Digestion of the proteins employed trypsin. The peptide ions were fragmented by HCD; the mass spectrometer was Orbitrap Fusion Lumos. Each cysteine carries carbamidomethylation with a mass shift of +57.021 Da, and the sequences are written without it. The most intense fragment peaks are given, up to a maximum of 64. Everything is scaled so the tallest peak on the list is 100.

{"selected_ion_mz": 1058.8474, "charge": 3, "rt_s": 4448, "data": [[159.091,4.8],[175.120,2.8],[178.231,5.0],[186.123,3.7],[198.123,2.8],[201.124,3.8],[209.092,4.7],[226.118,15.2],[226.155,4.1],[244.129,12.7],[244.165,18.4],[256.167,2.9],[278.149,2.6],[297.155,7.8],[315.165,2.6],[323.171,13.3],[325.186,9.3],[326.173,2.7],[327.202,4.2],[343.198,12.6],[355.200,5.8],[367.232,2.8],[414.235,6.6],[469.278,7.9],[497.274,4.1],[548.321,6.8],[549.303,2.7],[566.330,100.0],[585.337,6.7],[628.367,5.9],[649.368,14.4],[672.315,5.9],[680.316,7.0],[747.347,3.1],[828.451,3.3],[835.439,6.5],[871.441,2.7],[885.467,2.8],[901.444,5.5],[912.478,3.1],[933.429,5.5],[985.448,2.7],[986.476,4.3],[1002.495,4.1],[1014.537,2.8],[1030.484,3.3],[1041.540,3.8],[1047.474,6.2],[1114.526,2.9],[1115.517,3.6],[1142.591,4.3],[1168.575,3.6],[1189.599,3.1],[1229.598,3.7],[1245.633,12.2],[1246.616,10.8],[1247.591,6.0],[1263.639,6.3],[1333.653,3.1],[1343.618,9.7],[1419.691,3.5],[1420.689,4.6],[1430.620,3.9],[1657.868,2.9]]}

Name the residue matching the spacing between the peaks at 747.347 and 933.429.
Observed difference: 186.082. Matching residue: tryptophan (W). Residue mass: 186.079.

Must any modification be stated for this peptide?
Yes. Mods: phosphorylation on T23.

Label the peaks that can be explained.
{"159.09": "W immonium", "186.12": "internal GK", "201.12": "internal SL", "226.12": "b2-18", "226.16": "y2-18", "244.13": "b2", "244.17": "y2", "297.16": "internal PAQ", "315.17": "internal EGK", "323.17": "internal PPQ", "325.19": "b3-18", "326.17": "b3-17", "343.20": "b3", "355.20": "y3-17", "414.24": "b4", "469.28": "y4", "497.27": "b5-18", "549.30": "y5-17", "566.33": "y5", "628.37": "b6", "649.37": "y6-98", "672.32": "y11(2+)", "747.35": "y6", "828.45": "b8", "835.44": "y7-98", "885.47": "b9", "933.43": "y7", "1047.47": "y8", "1142.59": "b11", "1245.63": "y11-98", "1343.62": "y11", "1419.69": "y13-98", "1420.69": "y13-98+i", "1657.87": "b15"}

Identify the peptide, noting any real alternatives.
* DKVATLAEGKEWSLESSPAQNWT[Phospho]PPQPK | 99%